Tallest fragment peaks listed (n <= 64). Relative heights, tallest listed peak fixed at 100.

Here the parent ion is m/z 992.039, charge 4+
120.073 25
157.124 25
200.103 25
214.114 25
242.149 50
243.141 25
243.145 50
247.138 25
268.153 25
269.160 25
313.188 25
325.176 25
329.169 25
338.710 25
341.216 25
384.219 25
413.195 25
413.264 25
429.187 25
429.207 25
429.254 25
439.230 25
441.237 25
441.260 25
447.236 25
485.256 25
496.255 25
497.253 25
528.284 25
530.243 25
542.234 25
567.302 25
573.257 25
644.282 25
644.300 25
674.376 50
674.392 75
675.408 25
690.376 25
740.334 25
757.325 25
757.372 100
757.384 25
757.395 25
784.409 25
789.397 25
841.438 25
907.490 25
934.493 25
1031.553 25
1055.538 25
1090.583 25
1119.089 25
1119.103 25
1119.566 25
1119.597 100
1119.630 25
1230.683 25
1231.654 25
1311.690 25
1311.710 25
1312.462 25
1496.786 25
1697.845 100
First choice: AIEDTNLFVNILGSGLAGAAVAAVTTFTSENKDKEIER, fairly high, 90%
Modifications: none | Chemical formula: C173H282N46O60 | Calculated monoisotopic mass: 3964.0429 Da | Bond coverage: 10 of 37 | Protein match: Uncharacterized protein (CHLRE_13g573400v5, A8HSV0) | Protein positions: 38-75 | Measured neutral mass: 3964.127 Da | Order not shown by the fragments: A1-T5, F8-L12, G13-A17, A19-V24, T25-E30, N31-K32, K34-R38
Labelled peaks: internal AGA (200.103), internal GLA (242.149), internal LAGA (313.188), internal NIL (341.216), y(4)-H2O (528.284), b(5) (530.243), b(6) (644.282), y(5) (674.376), b(7)-NH3 (740.334), b(7) (757.372), y(6) (789.397), y(8) (1031.553), y(20)^2+ (1090.583), y(21)^2+ (1119.089), y(26)^2+ (1311.690), y(14) (1697.845)

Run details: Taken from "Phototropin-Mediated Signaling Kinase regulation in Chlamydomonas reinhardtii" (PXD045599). Taxon: Chlamydomonas reinhardtii. The digesting enzyme was trypsin. Data were collected on TripleTOF 5600.